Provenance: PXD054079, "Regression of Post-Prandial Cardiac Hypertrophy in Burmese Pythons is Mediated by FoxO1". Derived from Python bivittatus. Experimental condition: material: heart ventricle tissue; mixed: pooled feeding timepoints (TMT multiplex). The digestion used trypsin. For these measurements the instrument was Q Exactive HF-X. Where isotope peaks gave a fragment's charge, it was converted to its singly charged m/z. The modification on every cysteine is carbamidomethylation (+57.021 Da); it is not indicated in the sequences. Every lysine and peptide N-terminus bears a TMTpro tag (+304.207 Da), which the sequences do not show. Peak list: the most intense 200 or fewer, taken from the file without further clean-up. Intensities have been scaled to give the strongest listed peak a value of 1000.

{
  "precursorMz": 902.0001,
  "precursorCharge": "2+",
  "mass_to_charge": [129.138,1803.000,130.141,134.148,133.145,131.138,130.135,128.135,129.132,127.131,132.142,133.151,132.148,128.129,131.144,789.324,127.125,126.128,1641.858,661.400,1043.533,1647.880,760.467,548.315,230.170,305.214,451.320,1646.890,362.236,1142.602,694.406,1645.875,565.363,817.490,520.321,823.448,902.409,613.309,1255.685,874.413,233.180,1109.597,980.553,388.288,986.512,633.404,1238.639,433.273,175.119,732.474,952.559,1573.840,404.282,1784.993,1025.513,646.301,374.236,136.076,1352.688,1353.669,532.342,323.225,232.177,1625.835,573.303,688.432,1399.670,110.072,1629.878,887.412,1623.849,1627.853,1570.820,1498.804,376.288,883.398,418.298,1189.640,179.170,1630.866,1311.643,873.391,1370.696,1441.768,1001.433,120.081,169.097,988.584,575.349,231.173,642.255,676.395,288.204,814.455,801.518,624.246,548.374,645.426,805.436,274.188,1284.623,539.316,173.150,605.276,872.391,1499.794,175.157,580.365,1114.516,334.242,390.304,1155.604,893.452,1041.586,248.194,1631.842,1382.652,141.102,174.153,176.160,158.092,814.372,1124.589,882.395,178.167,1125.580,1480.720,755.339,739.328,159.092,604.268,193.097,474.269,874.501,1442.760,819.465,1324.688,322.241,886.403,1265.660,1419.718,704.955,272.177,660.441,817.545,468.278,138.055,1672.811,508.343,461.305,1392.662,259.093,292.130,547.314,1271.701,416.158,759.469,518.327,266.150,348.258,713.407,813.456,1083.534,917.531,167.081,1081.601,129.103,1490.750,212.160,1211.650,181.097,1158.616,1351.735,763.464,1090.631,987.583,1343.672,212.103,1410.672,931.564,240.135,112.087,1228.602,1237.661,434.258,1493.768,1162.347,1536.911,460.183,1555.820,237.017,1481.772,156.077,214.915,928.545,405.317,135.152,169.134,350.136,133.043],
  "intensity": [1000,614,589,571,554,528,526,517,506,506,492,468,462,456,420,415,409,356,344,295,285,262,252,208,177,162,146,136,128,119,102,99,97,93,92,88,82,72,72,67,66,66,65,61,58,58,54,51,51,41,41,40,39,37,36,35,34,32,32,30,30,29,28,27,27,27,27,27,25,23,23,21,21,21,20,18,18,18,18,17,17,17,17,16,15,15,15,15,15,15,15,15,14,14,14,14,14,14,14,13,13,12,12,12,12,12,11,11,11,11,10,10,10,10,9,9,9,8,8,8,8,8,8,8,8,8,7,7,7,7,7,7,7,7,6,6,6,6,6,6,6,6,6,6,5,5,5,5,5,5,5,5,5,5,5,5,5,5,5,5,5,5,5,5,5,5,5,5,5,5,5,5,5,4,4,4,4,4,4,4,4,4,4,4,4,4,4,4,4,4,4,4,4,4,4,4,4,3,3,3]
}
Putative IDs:
#1 GWLVGYEENK - 0.99
Molecular formula: C71[13C]14H129N15[15N]4O23 | Precursor error: -0.2 ppm | Intensity explained: 77% | Taxon: Python bivittatus | Measured neutral mass: 1801.986 Da
Fragment annotation: 126.128 = tag reporter; 127.125 = tag reporter; 127.131 = tag reporter; 128.129 = tag reporter; 128.135 = tag reporter; 129.132 = tag reporter; 129.138 = tag reporter; 130.135 = tag reporter; 130.141 = tag reporter; 131.138 = tag reporter; 131.144 = tag reporter; 132.142 = tag reporter; 132.148 = tag reporter; 133.145 = tag reporter; 133.151 = tag reporter; 134.148 = tag reporter; 135.152 = tag reporter; 136.076 = imm. Y; 159.092 = imm. W; 305.214 = intact tag; 334.242 = a1; 350.136 = GYE internal; 362.236 = b1; 451.320 = y1; 520.321 = a2; 548.315 = b2; 565.363 = y2; 633.404 = a3; 661.400 = b3; 676.395 = y3-H2O; 694.406 = y3; 732.474 = a4; 760.467 = b4; 805.436 = y4-H2O; 817.490 = b5; 823.448 = y4; 952.559 = a6; 980.553 = b6; 986.512 = y5; 1043.533 = y6; 1081.601 = a7; 1109.597 = b7; 1124.589 = y7-H2O; 1142.602 = y7; 1238.639 = b8; 1255.685 = y8; 1324.688 = a9; 1352.688 = b9; 1441.768 = y9; 1442.760 = y9 13C; 1803.000 = p